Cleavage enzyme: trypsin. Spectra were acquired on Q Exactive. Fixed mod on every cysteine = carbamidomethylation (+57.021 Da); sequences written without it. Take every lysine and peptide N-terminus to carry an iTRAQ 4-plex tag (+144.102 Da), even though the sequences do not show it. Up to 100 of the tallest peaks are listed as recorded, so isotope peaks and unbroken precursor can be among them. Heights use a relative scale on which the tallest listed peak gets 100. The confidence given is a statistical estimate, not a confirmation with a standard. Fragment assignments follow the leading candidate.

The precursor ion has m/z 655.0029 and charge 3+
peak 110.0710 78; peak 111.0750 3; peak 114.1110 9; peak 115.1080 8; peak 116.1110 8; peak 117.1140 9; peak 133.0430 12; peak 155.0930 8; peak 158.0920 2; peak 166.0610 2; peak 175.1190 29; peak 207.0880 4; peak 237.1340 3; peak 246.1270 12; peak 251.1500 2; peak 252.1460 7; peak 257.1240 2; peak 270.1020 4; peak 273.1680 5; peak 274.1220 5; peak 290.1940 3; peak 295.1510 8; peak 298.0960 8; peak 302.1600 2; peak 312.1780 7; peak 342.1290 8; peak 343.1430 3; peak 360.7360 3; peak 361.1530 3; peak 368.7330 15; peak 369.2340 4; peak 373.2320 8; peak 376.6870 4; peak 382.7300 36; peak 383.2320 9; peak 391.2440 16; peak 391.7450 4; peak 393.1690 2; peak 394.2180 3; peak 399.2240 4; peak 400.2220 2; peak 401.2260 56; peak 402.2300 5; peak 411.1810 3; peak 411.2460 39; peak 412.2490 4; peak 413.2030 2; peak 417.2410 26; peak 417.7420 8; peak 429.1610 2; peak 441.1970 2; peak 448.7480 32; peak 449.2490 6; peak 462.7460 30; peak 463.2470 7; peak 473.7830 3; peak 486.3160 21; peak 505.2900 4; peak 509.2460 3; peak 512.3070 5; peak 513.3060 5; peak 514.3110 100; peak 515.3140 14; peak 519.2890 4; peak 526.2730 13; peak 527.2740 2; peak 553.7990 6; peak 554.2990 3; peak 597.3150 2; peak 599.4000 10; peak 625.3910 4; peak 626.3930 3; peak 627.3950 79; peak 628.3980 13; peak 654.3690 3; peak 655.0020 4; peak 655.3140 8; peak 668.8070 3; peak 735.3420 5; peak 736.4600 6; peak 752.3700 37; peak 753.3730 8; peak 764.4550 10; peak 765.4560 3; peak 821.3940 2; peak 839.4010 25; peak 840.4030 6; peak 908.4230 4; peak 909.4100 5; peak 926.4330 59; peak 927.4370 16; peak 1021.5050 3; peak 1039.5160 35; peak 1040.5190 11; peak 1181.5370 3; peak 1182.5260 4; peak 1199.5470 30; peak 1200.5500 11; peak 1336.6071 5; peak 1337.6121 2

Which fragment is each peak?
110.0710	H immonium
111.0750	H immonium isotope
114.1110	tag reporter
115.1080	tag reporter
116.1110	tag reporter
117.1140	tag reporter
133.0430	C(cam) immonium
158.0920	y1-NH3
175.1190	y1
237.1340	int VH
246.1270	int CL-CO
251.1500	int LH
270.1020	int HC-CO
273.1680	b2
274.1220	int CL
295.1510	y2-NH3
298.0960	int HC
312.1780	y2
342.1290	int PED
343.1430	int CLS-H2O
361.1530	int CLS
373.2320	a3
376.6870	y6^2
382.7300	b6^2
383.2320	b6^2 isotope
394.2180	y3-NH3
401.2260	b3
402.2300	b3 isotope
411.1810	int LHC
411.2460	y3
412.2490	y3 isotope
429.1610	int SPED
441.1970	int PEDV
462.7460	b7^2
463.2470	b7^2 isotope
486.3160	a4
509.2460	y4-NH3
514.3110	b4
515.3140	b4 isotope
519.2890	b8^2
526.2730	y4
527.2740	y4 isotope
553.7990	b9-H2O^2
554.2990	b9-H2O^2 isotope
597.3150	b10-H2O^2
599.4000	a5
627.3950	b5
628.3980	b5 isotope
655.0020	prec^3
668.8070	y11^2
735.3420	y6-NH3
736.4600	a6
752.3700	y6
753.3730	y6 isotope
764.4550	b6
765.4560	b6 isotope
821.3940	y7-H2O
839.4010	y7
840.4030	y7 isotope
908.4230	y8-H2O
909.4100	y8-NH3
926.4330	y8
927.4370	y8 isotope
1021.5050	y9-H2O
1039.5160	y9
1040.5190	y9 isotope
1181.5370	y10-H2O
1182.5260	y10-NH3
1199.5470	y10
1200.5500	y10 isotope
1336.6071	y11
1337.6121	y11 isotope

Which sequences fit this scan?
GAQLLHCLSSPEDVHR (confident, 99%)

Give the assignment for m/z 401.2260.
Peak at m/z 401.2260, assigned b3: the first 3 residues (GAQ), charge 1+.